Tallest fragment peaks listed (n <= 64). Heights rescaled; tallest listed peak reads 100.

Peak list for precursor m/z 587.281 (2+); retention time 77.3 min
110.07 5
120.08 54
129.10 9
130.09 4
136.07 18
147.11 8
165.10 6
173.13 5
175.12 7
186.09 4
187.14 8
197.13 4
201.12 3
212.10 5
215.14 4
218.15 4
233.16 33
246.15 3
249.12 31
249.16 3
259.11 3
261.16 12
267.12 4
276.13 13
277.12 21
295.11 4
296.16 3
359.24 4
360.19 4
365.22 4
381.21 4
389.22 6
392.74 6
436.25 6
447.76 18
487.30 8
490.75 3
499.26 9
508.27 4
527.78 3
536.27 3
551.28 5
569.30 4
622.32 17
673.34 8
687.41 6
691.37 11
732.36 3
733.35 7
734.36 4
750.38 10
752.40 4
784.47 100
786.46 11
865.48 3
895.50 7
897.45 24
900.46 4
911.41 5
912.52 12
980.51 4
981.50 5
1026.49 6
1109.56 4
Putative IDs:
- FEFQADAFAK 99%
Mods: none | Chemical formula: C56H76N12O16 | Share of listed intensity explained: 35% | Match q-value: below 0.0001 | Order not fixed by the main ion series: none
Ions assigned: 120.08 -> F immonium; 129.10 -> y1-H2O; 130.09 -> y1-NH3; 147.11 -> y1; 201.12 -> y2-NH3; 218.15 -> y2; 249.12 -> a2; 259.11 -> b2-H2O; 277.12 -> b2; 365.22 -> y3; 436.25 -> y4; 551.28 -> y5; 622.32 -> y6; 732.36 -> y7-H2O; 733.35 -> y7-NH3; 750.38 -> y7; 897.45 -> y8; 1026.49 -> y9
Likely interfering peptide: LFQPSIQLAR, 2+, precursor 586.84. Ions: 175.12 -> y1; 246.15 -> y2; 261.16 -> b2; 359.24 -> y3; 389.22 -> b3; 487.30 -> y4; 687.41 -> y6; 784.47 -> y7; 912.52 -> y8

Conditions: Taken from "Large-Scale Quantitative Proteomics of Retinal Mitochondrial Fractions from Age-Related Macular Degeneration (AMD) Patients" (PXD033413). The sample comes from Homo sapiens. Sample conditions: material: retinal pigment epithelium, organelle-enriched fraction; clinical group: no AMD (Minnesota Grading System stage 1). Proteins were subjected to digestion with trypsin. Mass spectrometer used: Orbitrap Fusion Lumos.